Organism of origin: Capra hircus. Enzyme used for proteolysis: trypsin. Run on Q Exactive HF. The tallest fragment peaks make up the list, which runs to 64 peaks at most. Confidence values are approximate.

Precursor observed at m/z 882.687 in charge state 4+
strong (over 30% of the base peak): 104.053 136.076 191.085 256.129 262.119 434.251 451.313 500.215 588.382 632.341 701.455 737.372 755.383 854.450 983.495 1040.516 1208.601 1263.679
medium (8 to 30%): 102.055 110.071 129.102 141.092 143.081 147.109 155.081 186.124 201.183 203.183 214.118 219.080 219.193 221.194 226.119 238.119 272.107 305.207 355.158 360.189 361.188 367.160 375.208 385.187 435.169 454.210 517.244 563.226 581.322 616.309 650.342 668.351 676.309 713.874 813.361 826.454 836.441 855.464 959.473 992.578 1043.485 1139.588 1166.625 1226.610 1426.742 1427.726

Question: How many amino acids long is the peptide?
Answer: The peptide has 25 residues.

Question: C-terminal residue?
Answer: K = lysine.

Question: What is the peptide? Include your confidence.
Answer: [iTRAQ8plex]-EFSSVEGVSMEPGTFNVYPC[Propionamide]YQLHK[iTRAQ8plex] - 90%

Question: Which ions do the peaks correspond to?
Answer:
| m/z | ion |
|---|---|
| 102.055 | immonium E |
| 104.053 | immonium M |
| 110.071 | immonium H |
| 136.076 | immonium Y |
| 155.081 | int PG |
| 186.124 | int NV-CO |
| 191.085 | int SM-CO |
| 214.118 | int NV |
| 219.080 | int SM |
| 238.119 | int PGT-H2O |
| 256.129 | int PGT |
| 262.119 | int FN |
| 272.107 | int PC[Propionamide] |
| 360.189 | int VYP |
| 361.188 | int FNV |
| 434.251 | b(1) |
| 435.169 | int YPC[Propionamide] |
| 451.313 | y(1) |
| 563.226 | int PC[Propionamide]YQ |
| 581.322 | b(2) |
| 588.382 | y(2) |
| 616.309 | int PGTFNV |
| 632.341 | y(7)²⁺ |
| 650.342 | b(3)-H2O |
| 668.351 | b(3) |
| 676.309 | int PC[Propionamide]YQL |
| 701.455 | y(3) |
| 713.874 | y(8)²⁺ |
| 737.372 | b(4)-H2O |
| 755.383 | b(4) |
| 826.454 | a(5) |
| 836.441 | b(5)-H2O |
| 854.450 | b(5) |
| 983.495 | b(6) |
| 992.578 | y(5) |
| 1040.516 | b(7) |
| 1139.588 | b(8) |
| 1166.625 | y(6) |
| 1208.601 | b(9)-H2O |
| 1226.610 | b(9) |
| 1263.679 | y(7) |
| 1426.742 | y(8) |

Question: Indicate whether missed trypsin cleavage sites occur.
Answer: Zero.

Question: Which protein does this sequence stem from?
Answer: Collagen alpha-1(XIV) chain (COL14A1, A0A452FPV4), residues 1243 to 1267 (shared; other genes: 7).